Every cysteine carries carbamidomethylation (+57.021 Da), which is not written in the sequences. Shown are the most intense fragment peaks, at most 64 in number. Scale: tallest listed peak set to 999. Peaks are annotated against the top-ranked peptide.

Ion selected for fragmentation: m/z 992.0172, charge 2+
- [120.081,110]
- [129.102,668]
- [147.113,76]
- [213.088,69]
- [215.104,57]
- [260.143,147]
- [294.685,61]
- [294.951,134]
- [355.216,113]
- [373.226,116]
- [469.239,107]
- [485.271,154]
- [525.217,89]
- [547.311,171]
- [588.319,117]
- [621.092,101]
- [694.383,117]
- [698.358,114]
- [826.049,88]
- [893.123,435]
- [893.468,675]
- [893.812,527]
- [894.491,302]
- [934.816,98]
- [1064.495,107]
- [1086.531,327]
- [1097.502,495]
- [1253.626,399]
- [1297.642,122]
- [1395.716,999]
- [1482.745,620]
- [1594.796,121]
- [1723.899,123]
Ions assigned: 147.113: y1 +K; 547.311: y5; 694.383: y6 +F; 894.491: y8 +SL; 1395.716: y12; 698.358: y12^2; 1482.745: y13 +S; 1723.899: y15 +LQ; 260.143: b2 +MK; 373.226: b3 +L; 588.319: b5 +QS; 129.102: y1-18; 355.216: b3-18; 120.081: imm F
Best hit: MKLQSPEFQSLFTEGLK 0.99
Mods: none | Formula: C90H143N21O27S | Error: +0.8 ppm | Share of listed intensity explained: 48% | Bond coverage: 8 of 16 | Taxon: Homo sapiens | Observed mass: 1982.020 Da | Order taken from the database: M1-K2, P6-Q9, S10-L11, T13-L16

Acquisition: Species sampled: Homo sapiens. Fragmentation = HCD.